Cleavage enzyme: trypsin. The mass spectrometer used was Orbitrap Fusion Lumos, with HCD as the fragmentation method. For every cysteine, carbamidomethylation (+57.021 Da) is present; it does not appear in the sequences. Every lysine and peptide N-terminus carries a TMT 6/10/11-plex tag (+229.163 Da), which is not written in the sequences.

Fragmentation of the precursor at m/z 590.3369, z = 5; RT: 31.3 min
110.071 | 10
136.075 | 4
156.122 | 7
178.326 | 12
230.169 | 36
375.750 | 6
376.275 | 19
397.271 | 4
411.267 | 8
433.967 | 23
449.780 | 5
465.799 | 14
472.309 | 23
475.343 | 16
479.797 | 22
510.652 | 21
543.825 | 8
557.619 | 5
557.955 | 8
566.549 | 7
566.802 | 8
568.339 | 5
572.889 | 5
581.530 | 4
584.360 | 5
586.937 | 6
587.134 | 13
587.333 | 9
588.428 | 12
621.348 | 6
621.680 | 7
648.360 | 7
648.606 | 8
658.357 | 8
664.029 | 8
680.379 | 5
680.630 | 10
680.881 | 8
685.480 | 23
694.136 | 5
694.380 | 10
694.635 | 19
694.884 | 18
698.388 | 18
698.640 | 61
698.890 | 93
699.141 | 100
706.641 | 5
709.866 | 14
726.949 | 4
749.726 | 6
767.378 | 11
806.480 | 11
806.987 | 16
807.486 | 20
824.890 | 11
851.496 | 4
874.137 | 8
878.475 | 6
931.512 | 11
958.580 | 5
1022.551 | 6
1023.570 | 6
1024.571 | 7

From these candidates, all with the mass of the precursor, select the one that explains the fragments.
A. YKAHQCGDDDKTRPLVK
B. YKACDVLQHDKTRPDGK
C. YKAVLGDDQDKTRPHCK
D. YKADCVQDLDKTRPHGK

Select A (YKAHQCGDDDKTRPLVK).

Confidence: almost certain
Matched peaks: 110.071 = immonium H | 136.075 = immonium Y | 230.169 = cleaved tag | 375.750 = b2(2+) | 376.275 = y1 | 411.267 = b3(2+) | 433.967 = y7(3+) | 472.309 = y8(3+) | 475.343 = y2 | 479.797 = b4(2+) | 510.652 = y9(3+) | 543.825 = b5(2+) | 586.937 = parent-NH3(5+) | 587.134 = parent-NH3(5+)+i | 587.333 = parent-NH3(5+)+2i | 588.428 = y3 | 621.348 = y12(3+) | 621.680 = y12(3+)+i | 664.029 = y13(3+) | 685.480 = y4 | 709.866 = b8(2+) | 767.378 = b9(2+) | 824.890 = b10(2+) | 851.496 = y11(2+) | 931.512 = y12(2+) | 958.580 = b4